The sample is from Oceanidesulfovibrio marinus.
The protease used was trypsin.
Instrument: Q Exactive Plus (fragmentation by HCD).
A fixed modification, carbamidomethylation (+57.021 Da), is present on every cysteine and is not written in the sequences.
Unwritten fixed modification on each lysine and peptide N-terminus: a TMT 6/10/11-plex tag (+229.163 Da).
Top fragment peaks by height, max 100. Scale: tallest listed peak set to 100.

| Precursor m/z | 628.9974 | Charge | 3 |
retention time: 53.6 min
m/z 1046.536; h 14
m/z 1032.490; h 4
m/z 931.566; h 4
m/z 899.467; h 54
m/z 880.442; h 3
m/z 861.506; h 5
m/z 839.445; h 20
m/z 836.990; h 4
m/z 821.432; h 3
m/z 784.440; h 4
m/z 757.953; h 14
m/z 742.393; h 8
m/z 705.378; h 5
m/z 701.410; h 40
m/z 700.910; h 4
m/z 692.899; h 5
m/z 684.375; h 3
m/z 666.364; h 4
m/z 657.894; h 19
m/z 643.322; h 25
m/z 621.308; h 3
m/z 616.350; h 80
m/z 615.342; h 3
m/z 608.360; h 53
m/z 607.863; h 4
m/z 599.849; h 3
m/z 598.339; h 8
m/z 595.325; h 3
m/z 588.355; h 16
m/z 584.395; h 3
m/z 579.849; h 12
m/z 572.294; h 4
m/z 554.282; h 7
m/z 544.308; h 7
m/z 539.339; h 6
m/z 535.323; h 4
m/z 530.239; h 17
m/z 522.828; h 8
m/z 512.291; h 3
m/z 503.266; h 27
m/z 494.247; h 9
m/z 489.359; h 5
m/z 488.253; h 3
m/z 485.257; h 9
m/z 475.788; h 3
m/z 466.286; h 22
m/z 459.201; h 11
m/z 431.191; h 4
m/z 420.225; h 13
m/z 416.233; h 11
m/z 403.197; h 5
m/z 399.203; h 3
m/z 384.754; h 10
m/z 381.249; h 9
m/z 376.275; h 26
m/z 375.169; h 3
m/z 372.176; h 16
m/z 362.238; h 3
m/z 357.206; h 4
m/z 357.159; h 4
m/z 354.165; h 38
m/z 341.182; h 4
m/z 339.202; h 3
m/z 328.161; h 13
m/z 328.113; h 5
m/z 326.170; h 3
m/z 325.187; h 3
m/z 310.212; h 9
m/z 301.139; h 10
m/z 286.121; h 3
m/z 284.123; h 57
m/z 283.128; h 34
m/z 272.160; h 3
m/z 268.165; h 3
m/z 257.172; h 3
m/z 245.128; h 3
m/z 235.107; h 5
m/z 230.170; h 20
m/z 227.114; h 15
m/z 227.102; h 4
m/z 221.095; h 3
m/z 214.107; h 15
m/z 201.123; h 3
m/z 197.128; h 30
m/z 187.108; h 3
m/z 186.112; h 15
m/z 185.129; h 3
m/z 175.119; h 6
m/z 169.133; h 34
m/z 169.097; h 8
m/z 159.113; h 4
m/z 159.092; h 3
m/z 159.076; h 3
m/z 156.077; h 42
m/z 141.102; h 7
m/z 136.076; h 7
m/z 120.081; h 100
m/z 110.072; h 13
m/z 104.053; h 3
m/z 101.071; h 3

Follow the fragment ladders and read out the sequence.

The 3+ precursor at m/z 628.9974 corresponds to a neutral mass of 1883.970 Da.

Reading from the C-terminal end, the y series starts at water plus a proton (19.018):
y1 156.077: +137.059 = H
y2 227.114: +71.037 = A
y3 328.161: +101.047 = T
y4 459.201: +131.040 = M
y5 530.239: +71.038 = A
y6 643.322: +113.083 = L/I
y7 742.393: +99.071 = V
y8 839.445: +97.052 = P
What remains between the final y ion and the whole peptide (MH+)? 1045.53 = an unresolved gap

Take a proton (1.007) as the start and read the b series from the N-terminus:
b? 416.233: +415.226 = perhaps W, or A + D, or E + G, after taking off the terminal +229.16 (order unknown)
b? 503.266: +87.033 = S
b? 616.350: +113.084 = L/I
b? 784.440: +168.090 = perhaps A + P (order unknown)
b? 899.467: +115.027 = D
b? 1046.536: +147.069 = F

Reading, N- to C-terminus: <gap 415.226>SL<gap 168.090>DFPVLAMTAH (unresolved stretches are given as masses). I and L are not distinguished.

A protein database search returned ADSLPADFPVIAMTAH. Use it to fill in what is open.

(+229.16)-AD weighs 415.227, for the gap of 415.226.
PA weighs 168.090, for the gap of 168.090.
Whole peptide: calculated 1883.965 Da, measured 1883.970.

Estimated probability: 0.99
Peaks accounted for: 156.077 y1; 227.114 y2; 328.161 y3; 459.201 y4; 530.239 y5; 643.322 y6; 742.393 y7; 839.445 y8; 420.225 y8++; 416.233 b2; 503.266 b3; 616.350 b4; 784.440 b6; 899.467 b7; 1046.536 b8; 821.432 y8-H2O; 485.257 b3-H2O; 598.339 b4-H2O; 588.355 a4; 141.102 int(PA-CO); 169.097 int(PA); 169.133 int(PV-CO); 185.129 int(IA); 197.128 int(PV); 201.123 int(SL); 245.128 int(FP); 284.123 int(PAD); 310.212 int(PVI); 375.169 int(AMTA); 381.249 int(PVIA); 431.191 int(PADF); 512.291 int(PVIAM); 104.053 M immonium; 110.072 H immonium; 120.081 F immonium; 230.170 whole tag